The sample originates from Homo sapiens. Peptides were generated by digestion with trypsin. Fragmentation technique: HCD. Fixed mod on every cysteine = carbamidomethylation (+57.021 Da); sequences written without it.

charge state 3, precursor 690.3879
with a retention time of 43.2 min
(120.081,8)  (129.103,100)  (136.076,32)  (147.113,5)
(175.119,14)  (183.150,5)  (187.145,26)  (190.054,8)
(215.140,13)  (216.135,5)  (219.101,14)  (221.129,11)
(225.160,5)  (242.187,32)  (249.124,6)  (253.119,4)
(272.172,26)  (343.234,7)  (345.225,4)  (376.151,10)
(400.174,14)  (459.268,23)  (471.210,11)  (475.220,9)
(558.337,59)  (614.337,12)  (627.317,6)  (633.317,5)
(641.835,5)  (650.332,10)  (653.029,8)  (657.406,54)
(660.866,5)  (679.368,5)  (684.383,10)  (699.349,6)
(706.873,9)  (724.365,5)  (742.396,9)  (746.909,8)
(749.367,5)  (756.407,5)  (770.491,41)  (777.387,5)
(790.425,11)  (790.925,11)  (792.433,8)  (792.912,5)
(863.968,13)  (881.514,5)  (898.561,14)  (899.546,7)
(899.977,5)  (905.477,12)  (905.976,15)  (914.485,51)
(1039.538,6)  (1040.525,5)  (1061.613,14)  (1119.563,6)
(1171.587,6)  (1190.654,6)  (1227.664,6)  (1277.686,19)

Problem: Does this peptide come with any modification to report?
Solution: No modification to report.

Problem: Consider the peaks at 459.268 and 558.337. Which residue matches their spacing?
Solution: The gap amounts to 99.069; the matching residue is valine (V) at residue mass 99.068.

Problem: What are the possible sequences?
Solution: LKTFSSKSEYQLVVNAVR [99%]

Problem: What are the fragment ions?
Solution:
mz,ion
120.081,Imm-F
136.076,Imm-Y
175.119,y1
216.135,internal SK
221.129,internal TF-28
225.160,b2-17
242.187,b2
249.124,internal TF
343.234,b3
345.225,y3
459.268,y4
558.337,y5
650.332,b11^2
657.406,y6
684.383,p-18^3
706.873,b12^2
746.909,y13^2
756.407,b13^2
770.491,y7
790.425,y14^2
790.925,y14^2 iso1
863.968,y15^2
881.514,y8-17
905.477,y16-18^2
905.976,y16-17^2
914.485,y16^2
1061.613,y9
1190.654,y10
1277.686,y11

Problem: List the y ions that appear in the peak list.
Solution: y1, y3, y4, y5, y6, y7, y9, y10, y11, y13, y14, y15 and y16.

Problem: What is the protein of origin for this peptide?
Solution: Suppressor of cytokine signaling 3 (SOCS3, O14543), residues 22 to 39.

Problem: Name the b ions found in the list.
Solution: b2, b3, b11, b12 and b13.

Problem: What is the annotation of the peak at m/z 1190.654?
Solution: The ion observed at m/z 1190.654 is y10. It represents the last 10 residues (EYQLVVNAVR), charge 1+.